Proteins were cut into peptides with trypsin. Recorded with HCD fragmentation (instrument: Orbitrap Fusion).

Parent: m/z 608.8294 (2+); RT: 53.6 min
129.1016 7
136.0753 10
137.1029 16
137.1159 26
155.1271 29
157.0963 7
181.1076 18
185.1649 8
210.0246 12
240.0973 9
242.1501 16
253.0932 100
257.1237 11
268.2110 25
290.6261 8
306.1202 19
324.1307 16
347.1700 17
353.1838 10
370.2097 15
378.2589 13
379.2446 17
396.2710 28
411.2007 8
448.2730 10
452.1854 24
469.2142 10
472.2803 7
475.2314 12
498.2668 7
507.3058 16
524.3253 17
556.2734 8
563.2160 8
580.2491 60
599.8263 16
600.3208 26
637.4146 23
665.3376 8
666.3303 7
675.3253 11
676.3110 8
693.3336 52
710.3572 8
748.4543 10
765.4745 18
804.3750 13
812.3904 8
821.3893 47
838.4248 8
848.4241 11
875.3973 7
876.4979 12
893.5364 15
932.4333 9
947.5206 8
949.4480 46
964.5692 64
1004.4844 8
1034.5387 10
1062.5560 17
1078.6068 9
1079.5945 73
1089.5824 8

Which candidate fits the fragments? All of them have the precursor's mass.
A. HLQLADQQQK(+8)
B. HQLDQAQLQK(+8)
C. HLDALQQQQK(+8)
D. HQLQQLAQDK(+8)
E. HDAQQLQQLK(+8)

E, i.e. HDAQQLQQLK(+8). The b and y ion matches total 2 for A, 8 for B, 2 for C, 3 for D and 20 for E.

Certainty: confident
Annotated peaks:
253.0932,b2+
1079.5945,y9+
964.5692,y8+
580.2491,b5+
693.3336,b6+
821.3893,b7+
949.4480,b8+
155.1271,y1+
396.2710,y3+
137.1159,y1-H2O+
600.3208,precursor-NH3++
268.2110,y2+
452.1854,b4+
637.4146,y5+
306.1202,b3-H2O+
765.4745,y6+
347.1700,b6++
379.2446,y3-NH3+
1062.5560,y9-NH3+
524.3253,y4+
507.3058,y4-NH3+
324.1307,b3+
242.1501,internal QL
599.8263,precursor-H2O++
893.5364,y7+
370.2097,internal QQL
378.2589,y3-H2O+
804.3750,b7-NH3+
475.2314,b8++
876.4979,y7-NH3+
257.1237,internal QQ
675.3253,b6-H2O+
748.4543,y6-NH3+
932.4333,b8-NH3+
676.3110,b6-NH3+
411.2007,b7++
290.6261,b5++
665.3376,a6+
563.2160,b5-NH3+
498.2668,internal QQLQ